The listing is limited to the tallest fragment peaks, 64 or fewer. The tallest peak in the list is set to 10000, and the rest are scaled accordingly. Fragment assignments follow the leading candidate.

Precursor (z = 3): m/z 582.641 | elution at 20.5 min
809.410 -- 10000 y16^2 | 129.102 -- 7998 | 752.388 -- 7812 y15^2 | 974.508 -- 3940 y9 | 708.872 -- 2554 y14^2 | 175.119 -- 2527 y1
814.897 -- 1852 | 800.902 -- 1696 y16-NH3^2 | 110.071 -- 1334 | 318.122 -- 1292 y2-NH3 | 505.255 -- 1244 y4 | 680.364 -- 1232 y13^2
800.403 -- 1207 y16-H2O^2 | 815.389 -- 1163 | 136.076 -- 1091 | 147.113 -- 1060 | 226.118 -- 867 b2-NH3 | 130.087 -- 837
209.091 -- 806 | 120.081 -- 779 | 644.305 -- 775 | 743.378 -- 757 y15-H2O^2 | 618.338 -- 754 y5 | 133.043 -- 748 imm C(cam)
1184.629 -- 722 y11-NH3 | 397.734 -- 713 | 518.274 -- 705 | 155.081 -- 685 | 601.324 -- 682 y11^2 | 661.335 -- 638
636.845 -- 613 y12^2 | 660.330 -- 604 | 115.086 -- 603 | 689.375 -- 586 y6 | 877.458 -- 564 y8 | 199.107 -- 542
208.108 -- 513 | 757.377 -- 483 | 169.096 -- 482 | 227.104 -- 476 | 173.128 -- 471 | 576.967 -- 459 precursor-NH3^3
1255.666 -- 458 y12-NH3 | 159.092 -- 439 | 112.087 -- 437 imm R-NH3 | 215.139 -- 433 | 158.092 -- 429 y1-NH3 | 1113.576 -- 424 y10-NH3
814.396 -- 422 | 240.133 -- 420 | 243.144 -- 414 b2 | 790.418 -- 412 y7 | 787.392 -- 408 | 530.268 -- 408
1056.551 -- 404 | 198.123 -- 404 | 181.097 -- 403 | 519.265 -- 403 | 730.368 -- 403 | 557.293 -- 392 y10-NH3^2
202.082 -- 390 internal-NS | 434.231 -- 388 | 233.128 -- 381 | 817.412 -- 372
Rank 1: KNSGSAARPSTAIGLC[Carbamidomethyl]R - 0.99
Modified residues: carbamidomethylation on C16 | Calculated monoisotopic mass: 1744.9003 Da | Explained intensity: 59% | Cleavages seen: 13 of 16

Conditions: Conditions of this sample: run type: standard. Acquired with HCD fragmentation. Sample: chemically synthesised peptides.